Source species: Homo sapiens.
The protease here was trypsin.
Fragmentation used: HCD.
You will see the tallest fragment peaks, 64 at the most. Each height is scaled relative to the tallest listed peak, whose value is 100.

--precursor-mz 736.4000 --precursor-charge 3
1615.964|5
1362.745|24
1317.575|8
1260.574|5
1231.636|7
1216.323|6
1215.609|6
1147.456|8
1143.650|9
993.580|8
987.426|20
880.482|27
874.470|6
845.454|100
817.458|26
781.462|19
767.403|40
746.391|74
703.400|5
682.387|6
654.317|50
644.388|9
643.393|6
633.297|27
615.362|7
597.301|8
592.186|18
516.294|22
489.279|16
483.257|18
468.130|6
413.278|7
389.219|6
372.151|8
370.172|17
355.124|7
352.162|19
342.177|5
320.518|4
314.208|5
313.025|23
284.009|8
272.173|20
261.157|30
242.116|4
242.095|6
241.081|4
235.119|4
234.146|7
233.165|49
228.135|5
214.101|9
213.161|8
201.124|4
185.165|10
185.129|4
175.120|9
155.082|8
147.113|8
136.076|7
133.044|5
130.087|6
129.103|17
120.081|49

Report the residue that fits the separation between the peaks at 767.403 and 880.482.
Taking the difference yields 113.079, in agreement with leucine or isoleucine (L/I), residue mass 113.084.

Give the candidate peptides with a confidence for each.
1) M[Oxidation]RSELLVPGSQLILGPHESK (prob. 0.99)

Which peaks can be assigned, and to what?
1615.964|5 unassigned
1362.745|24 y(13)
1317.575|8 unassigned
1260.574|5 unassigned
1231.636|7 unassigned
1216.323|6 unassigned
1215.609|6 unassigned
1147.456|8 unassigned
1143.650|9 unassigned
993.580|8 y(9)
987.426|20 unassigned
880.482|27 y(8)
874.470|6 unassigned
845.454|100 b(7)
817.458|26 a(7)
781.462|19 b(7)-CH4SO
767.403|40 y(7)
746.391|74 b(6)
703.400|5 unassigned
682.387|6 b(6)-CH4SO
654.317|50 y(6)
644.388|9 unassigned
643.393|6 unassigned
633.297|27 b(5)
615.362|7 unassigned
597.301|8 y(5)
592.186|18 unassigned
516.294|22 unassigned
489.279|16 unassigned
483.257|18 PGSQL internal
468.130|6 unassigned
413.278|7 unassigned
389.219|6 unassigned
372.151|8 unassigned
370.172|17 PGSQ internal
355.124|7 unassigned
352.162|19 unassigned
342.177|5 unassigned
320.518|4 unassigned
314.208|5 unassigned
313.025|23 unassigned
284.009|8 unassigned
272.173|20 unassigned
261.157|30 unassigned
242.116|4 y(4)-NH3^2
242.095|6 unassigned
241.081|4 unassigned
235.119|4 unassigned
234.146|7 y(2)
233.165|49 unassigned
228.135|5 unassigned
214.101|9 unassigned
213.161|8 unassigned
201.124|4 unassigned
185.165|10 unassigned
185.129|4 unassigned
175.120|9 unassigned
155.082|8 unassigned
147.113|8 y(1)
136.076|7 unassigned
133.044|5 unassigned
130.087|6 y(1)-NH3
129.103|17 y(1)-H2O
120.081|49 unassigned

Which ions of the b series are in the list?
b5, b6 and b7.

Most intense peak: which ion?
m/z 845.454 is identified as b(7), representing the first 7 residues (MRSELLV), charge 1+.

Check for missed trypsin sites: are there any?
The enzyme failed to cut after R2, giving a count of 1.